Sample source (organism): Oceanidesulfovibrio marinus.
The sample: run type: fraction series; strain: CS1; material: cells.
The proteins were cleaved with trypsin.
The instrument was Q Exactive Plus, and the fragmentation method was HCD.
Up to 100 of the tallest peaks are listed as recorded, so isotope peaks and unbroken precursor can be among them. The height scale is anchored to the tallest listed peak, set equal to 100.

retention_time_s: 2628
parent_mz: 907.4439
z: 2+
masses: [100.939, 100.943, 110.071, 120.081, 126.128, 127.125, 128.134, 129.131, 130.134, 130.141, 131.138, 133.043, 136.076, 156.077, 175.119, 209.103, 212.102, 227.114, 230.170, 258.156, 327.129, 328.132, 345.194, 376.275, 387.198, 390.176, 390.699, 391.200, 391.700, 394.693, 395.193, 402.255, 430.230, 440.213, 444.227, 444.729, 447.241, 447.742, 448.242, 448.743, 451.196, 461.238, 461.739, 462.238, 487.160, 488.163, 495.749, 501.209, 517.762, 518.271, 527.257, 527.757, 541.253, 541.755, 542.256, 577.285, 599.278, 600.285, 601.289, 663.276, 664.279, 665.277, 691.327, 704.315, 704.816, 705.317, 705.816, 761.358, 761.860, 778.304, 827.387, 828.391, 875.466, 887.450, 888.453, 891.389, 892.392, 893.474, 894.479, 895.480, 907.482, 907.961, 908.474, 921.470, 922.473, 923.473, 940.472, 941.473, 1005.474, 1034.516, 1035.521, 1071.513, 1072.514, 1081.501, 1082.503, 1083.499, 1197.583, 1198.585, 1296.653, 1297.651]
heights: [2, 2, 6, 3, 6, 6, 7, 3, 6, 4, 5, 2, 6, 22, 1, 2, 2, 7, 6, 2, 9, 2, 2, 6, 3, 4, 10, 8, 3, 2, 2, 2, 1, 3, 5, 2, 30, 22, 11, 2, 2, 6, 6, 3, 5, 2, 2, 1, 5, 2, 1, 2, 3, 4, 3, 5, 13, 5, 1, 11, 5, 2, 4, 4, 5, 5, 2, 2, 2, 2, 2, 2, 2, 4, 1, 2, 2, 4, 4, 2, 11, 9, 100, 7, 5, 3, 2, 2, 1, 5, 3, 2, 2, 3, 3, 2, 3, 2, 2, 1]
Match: [+229.1629]-TMDNPVFYVQYAH [high, 99%]
Theoretical neutral mass: 1812.8708 Da
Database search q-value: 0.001
Source protein: Arginine--tRNA ligase (argS, A0ABX6NAA8)
Protein positions: 427-439
Protein's organism: Oceanidesulfovibrio marinus
Observed mass: 1812.873 Da
Termini: one end was not made by the enzyme
Peaks accounted for:
156.077,y1+
227.114,y2+
390.176,y3+
577.285,b3+
691.327,b4+
887.450,b6+
1034.516,b7+
1197.583,b8+
1296.653,b9+
209.103,y2-H2O+
501.209,y4-NH3+
327.129,internal-DNP
391.200,internal-YVQ
462.238,internal-VQYA
110.071,immonium H
120.081,immonium F
136.076,immonium Y
230.170,intact tag
126.128,tag reporter
127.125,tag reporter
128.134,tag reporter
129.131,tag reporter
130.134,tag reporter
130.141,tag reporter
131.138,tag reporter
328.132,internal-DNP 13C
888.453,b6+ 13C
1035.521,b7+ 13C
1198.585,b8+ 13C
1297.651,b9+ 13C